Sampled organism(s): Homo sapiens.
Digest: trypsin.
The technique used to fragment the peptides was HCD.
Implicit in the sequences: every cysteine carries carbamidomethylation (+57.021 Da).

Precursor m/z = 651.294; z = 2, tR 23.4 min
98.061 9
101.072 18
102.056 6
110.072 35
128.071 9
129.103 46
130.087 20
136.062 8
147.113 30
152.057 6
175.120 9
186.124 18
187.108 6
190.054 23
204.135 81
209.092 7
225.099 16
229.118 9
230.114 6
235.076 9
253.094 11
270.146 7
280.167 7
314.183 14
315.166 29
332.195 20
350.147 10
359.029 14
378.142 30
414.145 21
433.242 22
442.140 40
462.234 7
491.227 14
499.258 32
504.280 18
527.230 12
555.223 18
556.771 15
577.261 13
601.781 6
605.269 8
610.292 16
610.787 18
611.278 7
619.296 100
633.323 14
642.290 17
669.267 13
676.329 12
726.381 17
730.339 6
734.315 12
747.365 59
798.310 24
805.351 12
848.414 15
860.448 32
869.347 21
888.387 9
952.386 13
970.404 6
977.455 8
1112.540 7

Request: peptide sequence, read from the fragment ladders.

With a charge of 2+, the precursor at m/z 651.294 amounts to 1300.573 Da as a neutral molecule.

y ladder (C-terminus first), start = water + proton (19.018):
y1 147.113: +128.095 = K
y2 204.135: +57.022 = G
y3 332.195: +128.060 = Q
y4 433.242: +101.047 = T
y5 504.280: +71.038 = A
y6 633.323: +129.043 = E
y7 747.365: +114.042 = N
y8 860.448: +113.083 = L/I
y10 1112.540: +252.092 = tentatively D + H, order unknown
From the end of the y ladder to the whole peptide (MH+): 189.04 = M(+15.99) with the terminal +42.01

In the b series, reading runs from the N-terminus and begins at a proton (1.007):
b1 190.054: +189.047 = M(+15.99) with the terminal +42.01
b3 442.140: +252.086 = tentatively D + H, order unknown
b4 555.223: +113.083 = L/I
b5 669.267: +114.044 = N
b6 798.310: +129.043 = E
b7 869.347: +71.037 = A
b8 970.404: +101.057 = T
Between the last b ion and the whole peptide (MH+ - H2O): 313.17 = a gap (residues unknown)

Partial sequence: [+42.0106]-M[+15.9949]<gap 252.086>LNEATQGK. Read L as L or I.

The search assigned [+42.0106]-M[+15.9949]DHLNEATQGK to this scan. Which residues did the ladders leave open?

Gap 252.086 -> DH (252.086)
Its calculated mass is 1300.572 Da, and the precursor gives 1300.573.

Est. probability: 99%
Explained peaks: 101.072 immonium Q | 102.056 immonium E | 110.072 immonium H | 129.103 y1-H2O | 130.087 y1-NH3 | 147.113 y1 | 186.124 y2-H2O | 187.108 y2-NH3 | 190.054 b1 | 204.135 y2 | 225.099 int. DH-CO | 230.114 int. TQ | 253.094 int. DH | 314.183 y3-H2O | 315.166 y3-NH3 | 332.195 y3 | 378.142 b3-CH4SO | 414.145 a3 | 433.242 y4 | 442.140 b3 | 491.227 b4-CH4SO | 499.258 y9^2 | 504.280 y5 | 527.230 a4 | 555.223 b4 | 556.771 y10^2 | 605.269 b5-CH4SO | 619.296 precursor-CH4SO^2 | 633.323 y6 | 642.290 precursor-H2O^2 | 669.267 b5 | 730.339 y7-NH3 | 734.315 b6-CH4SO | 747.365 y7 | 798.310 b6 | 805.351 b7-CH4SO | 860.448 y8 | 869.347 b7 | 952.386 b8-H2O | 970.404 b8 | 1112.540 y10
Likely co-fragmented peptide: EPVETAVDNNSK, 2+, precursor 651.81. Ions: 462.234 y4 | 577.261 y5 | 676.329 y6 | 848.414 y8 | 977.455 y9